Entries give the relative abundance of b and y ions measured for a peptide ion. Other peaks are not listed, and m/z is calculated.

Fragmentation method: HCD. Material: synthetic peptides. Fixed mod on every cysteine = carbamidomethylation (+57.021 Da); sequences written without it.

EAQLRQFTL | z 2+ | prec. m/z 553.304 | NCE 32
132.1019   644 = y1
201.0870   155 = b2
233.1496   999 = y2
329.1456   211 = b3
363.6983   67 = b6²⁺
380.2180   33 = y3
487.7563   55 = b8²⁺
598.3307   300 = b5
664.3777   788 = y5
726.3893   466 = b6
777.4617   855 = y6
873.4577   721 = b7
905.5203   821 = y7
974.5054   278 = b8
976.5574   89 = y8

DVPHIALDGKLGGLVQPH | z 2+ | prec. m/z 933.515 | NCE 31
156.0768   290 = y1
215.1026   30 = b2
253.1295   999 = y2
312.1554   40 = b3
381.1881   90 = y3
449.2143   320 = b4
480.2565   40 = y4
562.2984   200 = b5
633.3355   140 = b6
650.3621   30 = y6
707.3835   80 = y7
709.4117   30 = y14²⁺
746.4196   70 = b7
777.9412   40 = y15²⁺
807.4541   30 = b16²⁺
820.4676   60 = y8
826.4676   400 = y16²⁺
855.9805   10 = b17²⁺
861.4465   80 = b8
876.0018   30 = y17²⁺
918.4680   20 = b9
948.5625   10 = y9
1005.5840   130 = y10
1046.5629   30 = b10
1120.6110   80 = y11
1159.6470   20 = b11
1216.6685   20 = b12
1233.6949   90 = y12
1304.7321   230 = y13
1386.7739   20 = b14
1417.8162   80 = y14
1485.8424   40 = b15
1554.8751   20 = y15
1613.9010   80 = b16

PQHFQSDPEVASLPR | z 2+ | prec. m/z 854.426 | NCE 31
175.1190   20 = y1
226.1186   110 = b2
272.1717   90 = y2
363.1775   220 = b3
385.2558   20 = y3
472.2878   40 = y4
510.2459   90 = b4
543.3250   80 = y5
638.3045   70 = b5
642.3933   70 = y6
725.3365   40 = b6
741.8704   609 = y13²⁺
805.8997   20 = y14²⁺
840.3635   180 = b7
868.4887   999 = y8
983.5156   110 = y9
1066.4589   20 = b9
1070.5476   230 = y10
1165.5272   20 = b10
1198.6062   290 = y11
1345.6747   280 = y12
1436.6804   10 = b13
1482.7335   60 = y13

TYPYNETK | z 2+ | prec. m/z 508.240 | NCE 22
248.1605   10 = y2
265.1183   340 = b2
376.1847   699 = y6²⁺
457.7163   30 = y7²⁺
654.3093   20 = y5
751.3621   999 = y6

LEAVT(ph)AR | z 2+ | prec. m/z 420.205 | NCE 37
175.1190   999 = y1
243.1339   869 = b2
246.1561   869 = y2
263.6229   20 = y4²⁺
314.1711   120 = b3
427.1701   30 = y3
526.2385   10 = y4
597.2756   140 = y5
726.3182   20 = y6